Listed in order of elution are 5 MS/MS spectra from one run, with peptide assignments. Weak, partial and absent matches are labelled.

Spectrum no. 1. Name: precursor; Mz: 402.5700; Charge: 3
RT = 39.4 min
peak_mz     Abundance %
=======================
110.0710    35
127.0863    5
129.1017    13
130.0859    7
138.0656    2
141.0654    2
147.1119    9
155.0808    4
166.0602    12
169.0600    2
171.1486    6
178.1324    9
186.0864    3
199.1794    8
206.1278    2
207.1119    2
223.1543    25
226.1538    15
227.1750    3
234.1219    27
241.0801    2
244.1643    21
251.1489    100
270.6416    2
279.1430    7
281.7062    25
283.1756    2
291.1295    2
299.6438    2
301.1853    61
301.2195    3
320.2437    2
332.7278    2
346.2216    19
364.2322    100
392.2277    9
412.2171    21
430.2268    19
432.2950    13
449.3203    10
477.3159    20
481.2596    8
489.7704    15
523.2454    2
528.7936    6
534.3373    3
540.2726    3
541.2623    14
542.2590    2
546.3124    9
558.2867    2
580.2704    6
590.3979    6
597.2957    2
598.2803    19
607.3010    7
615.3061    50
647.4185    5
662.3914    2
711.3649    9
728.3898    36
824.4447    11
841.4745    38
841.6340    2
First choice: ILHLLGQEGPK selected as M+1
Conf.: 90%
Fragment matches: H immonium 110.0710 | internal-GP-CO 127.0863 | y1-H2O 129.1017 | y1-NH3 130.0859 | y1 147.1119 | internal-GP 155.0808 | internal-GQ 186.0864 | a2 199.1794 | internal-LH-CO 223.1543 | y2-H2O 226.1538 | b2 227.1750 | y2 244.1643 | internal-LH 251.1489 | y5-H2O(2+) 270.6416 | y3-H2O 283.1756 | y6-NH3(2+) 299.6438 | y3 301.1853 | b3-H2O 346.2216 | b3 364.2322 | y4-H2O 412.2171 | y4 430.2268 | a4 449.3203 | b4 477.3159 | y9-NH3(2+) 481.2596 | y9(2+) 489.7704 | y5-H2O 540.2726 | y5-NH3 541.2623 | y10(2+) 546.3124 | y5 558.2867 | b5 590.3979 | y6-H2O 597.2957 | y6-NH3 598.2803 | y6 615.3061 | b6 647.4185 | y7-NH3 711.3649 | y7 728.3898 | y8-NH3 824.4447 | y8 841.4745

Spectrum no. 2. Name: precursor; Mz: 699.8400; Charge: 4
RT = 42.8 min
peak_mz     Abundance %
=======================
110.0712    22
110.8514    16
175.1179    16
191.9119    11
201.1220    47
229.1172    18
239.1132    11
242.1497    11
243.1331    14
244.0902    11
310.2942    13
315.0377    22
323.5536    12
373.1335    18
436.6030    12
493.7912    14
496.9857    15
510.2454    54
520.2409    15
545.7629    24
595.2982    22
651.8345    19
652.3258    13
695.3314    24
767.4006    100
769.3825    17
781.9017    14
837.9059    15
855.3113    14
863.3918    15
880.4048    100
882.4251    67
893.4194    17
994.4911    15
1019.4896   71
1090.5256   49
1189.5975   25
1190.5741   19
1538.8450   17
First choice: DLVHTEGQLQNEEIVAHDGSATYLR selected as M+1
Conf.: 65%
Other candidates: DLVHTEGQLQ(deam)NEEIVAHDGSATYLR - 15%; anything else - 20%
Fragment matches under the best match: H immonium 110.0712 | y1 175.1179 | a2 201.1220 | b2 229.1172 | internal-HT 239.1132 | internal-QL 242.1497 | internal-EI 243.1331 | internal-NE 244.0902 | internal-NEE 373.1335 | y9(2+) 510.2454 | y10(2+) 545.7629 | y11(2+) 595.2982 | y12(2+) 651.8345 | b6 695.3314 | y7 767.4006 | y15(2+) 837.9059 | b8-NH3 863.3918 | b8 880.4048 | y8 882.4251 | y16-NH3(2+) 893.4194 | y9 1019.4896 | y10 1090.5256 | y11 1189.5975

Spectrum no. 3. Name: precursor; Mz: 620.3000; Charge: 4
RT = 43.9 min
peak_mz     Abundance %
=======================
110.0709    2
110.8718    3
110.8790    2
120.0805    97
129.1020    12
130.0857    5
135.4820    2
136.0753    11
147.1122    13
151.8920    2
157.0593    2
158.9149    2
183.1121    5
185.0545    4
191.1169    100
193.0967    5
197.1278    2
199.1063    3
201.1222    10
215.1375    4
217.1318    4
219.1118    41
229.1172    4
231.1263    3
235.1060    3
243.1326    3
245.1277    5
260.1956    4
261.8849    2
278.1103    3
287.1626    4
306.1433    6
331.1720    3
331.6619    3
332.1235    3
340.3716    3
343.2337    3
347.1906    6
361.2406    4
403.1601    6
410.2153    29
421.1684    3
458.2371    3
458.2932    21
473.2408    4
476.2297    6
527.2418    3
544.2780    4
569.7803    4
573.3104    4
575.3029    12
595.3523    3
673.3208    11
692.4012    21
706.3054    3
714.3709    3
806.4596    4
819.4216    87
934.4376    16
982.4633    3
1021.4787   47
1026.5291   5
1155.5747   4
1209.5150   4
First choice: IDDFKAEDFQIEGYNPHPTIK selected as M+1
Conf.: 70%
Other candidates: IDDFKAEDFQ(deam)IEGYNPHPTIK - 20%
The 1 Da shift has two readings: isotope or deamidation.
Fragment matches under the best match: H immonium 110.0709 | F immonium 120.0805 | y1-H2O 129.1020 | y1-NH3 130.0857 | Y immonium 136.0753 | y1 147.1122 | a2 201.1222 | b2 229.1172 | y2 260.1956 | y3-H2O 343.2337 | y3 361.2406 | y4 458.2932 | y10-NH3(2+) 569.7803 | y5 595.3523 | b6-NH3 673.3208 | y6 692.4012 | y9 1026.5291 | y10 1155.5747

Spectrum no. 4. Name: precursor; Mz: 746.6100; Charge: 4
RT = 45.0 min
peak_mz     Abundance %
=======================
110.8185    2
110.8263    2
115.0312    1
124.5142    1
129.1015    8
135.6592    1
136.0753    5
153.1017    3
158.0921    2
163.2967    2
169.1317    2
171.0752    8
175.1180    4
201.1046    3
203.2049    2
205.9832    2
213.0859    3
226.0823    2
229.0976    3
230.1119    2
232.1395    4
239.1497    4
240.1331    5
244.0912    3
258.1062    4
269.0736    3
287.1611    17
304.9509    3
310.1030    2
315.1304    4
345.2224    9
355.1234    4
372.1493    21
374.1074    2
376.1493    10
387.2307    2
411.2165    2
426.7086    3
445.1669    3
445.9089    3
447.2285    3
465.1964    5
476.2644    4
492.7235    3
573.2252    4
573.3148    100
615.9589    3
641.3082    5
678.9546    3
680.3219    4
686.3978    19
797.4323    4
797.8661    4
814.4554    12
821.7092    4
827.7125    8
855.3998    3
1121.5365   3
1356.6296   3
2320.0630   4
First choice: (ac)-EDQKPVMDDQRDLISNNEQLPMLGR
Conf.: 90%
Mass error: -2.2 ppm
Fragment matches: y1-NH3 158.0921 | y1 175.1180 | internal-PM-CO 201.1046 | internal-PM 229.0976 | internal-EQ-CO 230.1119 | y2 232.1395 | internal-DQ 244.0912 | internal-EQ 258.1062 | b2-H2O 269.0736 | y5(2+) 287.1611 | y3 345.2224 | internal-NEQ 372.1493 | internal-SNNE 445.1669 | y4 476.2644 | y5 573.3148 | y6 686.3978 | y7-NH3 797.4323 | y7 814.4554

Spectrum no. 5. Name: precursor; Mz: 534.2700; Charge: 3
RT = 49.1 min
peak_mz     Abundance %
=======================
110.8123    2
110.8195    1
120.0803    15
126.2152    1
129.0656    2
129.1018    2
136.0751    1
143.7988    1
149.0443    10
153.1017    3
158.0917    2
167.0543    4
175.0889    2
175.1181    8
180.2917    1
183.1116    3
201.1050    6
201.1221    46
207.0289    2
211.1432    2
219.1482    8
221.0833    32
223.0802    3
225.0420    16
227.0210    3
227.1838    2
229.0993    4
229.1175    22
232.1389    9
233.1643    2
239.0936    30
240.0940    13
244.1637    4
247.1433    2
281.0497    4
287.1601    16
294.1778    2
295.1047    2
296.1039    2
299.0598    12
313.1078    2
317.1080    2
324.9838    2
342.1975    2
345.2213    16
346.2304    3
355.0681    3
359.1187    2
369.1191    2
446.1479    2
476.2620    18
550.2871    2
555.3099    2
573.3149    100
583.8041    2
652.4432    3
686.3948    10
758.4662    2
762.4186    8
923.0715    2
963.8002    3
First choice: DLISNN(deam)EQLPMLGR
Conf.: 40%
Other candidates: DLISN(deam)NEQLPMLGR - 35%; DLISNNEQ(deam)LPMLGR - 20%
Same sequence; the site is what is uncertain.
Fragment matches under the best match: y1-NH3 158.0917 | y1 175.1181 | internal-PM-CO 201.1050 | a2 201.1221 | internal-LP 211.1432 | internal-PM 229.0993 | b2 229.1175 | y2 232.1389 | y5(2+) 287.1601 | internal-SNN(deam) 317.1080 | b3 342.1975 | y3 345.2213 | internal-NN(deam)E 359.1187 | internal-SNN(deam)E 446.1479 | y4 476.2620 | y5 573.3149 | y6 686.3948

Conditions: The sample under study is from Homo sapiens. The digestion used trypsin. Fragmentation | HCD.